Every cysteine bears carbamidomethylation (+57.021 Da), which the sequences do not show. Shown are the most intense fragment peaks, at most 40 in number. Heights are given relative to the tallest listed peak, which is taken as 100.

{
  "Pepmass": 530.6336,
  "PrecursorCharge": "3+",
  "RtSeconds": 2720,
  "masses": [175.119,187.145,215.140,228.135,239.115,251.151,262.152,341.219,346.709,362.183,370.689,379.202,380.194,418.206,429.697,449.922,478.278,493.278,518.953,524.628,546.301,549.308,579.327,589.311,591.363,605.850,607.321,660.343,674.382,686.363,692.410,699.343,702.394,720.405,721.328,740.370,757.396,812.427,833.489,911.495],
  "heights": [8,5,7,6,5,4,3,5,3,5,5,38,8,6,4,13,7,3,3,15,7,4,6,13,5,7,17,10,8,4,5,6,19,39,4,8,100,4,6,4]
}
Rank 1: ELHINIIPNKQDR
Estimated probability: 50%
Could also be: ELHINLIPNKQDR (prob. 50%)
Measured neutral mass: 1588.879 Da
Fragment matches, taking the likeliest candidate:
175.119 → y1
215.140 → a2
228.135 → internal IN
251.151 → internal LH
341.219 → internal INI
362.183 → b3-H2O
370.689 → y6-NH3^2
379.202 → y6^2
380.194 → b3
418.206 → y3
449.922 → y11^3
478.278 → internal LHIN
493.278 → b4
524.628 → p-H2O^3
546.301 → y4
549.308 → y9^2
579.327 → a5
589.311 → b5-H2O
605.850 → y10^2
607.321 → b5
660.343 → y5
674.382 → y11^2
692.410 → a6
702.394 → b6-H2O
720.405 → b6
740.370 → y6-NH3
757.396 → y6
833.489 → b7

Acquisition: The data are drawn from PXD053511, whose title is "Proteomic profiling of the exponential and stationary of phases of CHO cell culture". The origin of the sample is Cricetulus griseus. Sample conditions: strain: CHO-K1GS (non-antibody producing); material: cell pellet; medium: CD FortiCHO with 4 mM L-glutamine; treatment: cycloheximide before harvest; dose: 100 µg/ml for 5 min; time: 96 h (exponential phase). Protein digestion was performed with trypsin. MS instrument: Orbitrap Eclipse | fragmentation: HCD.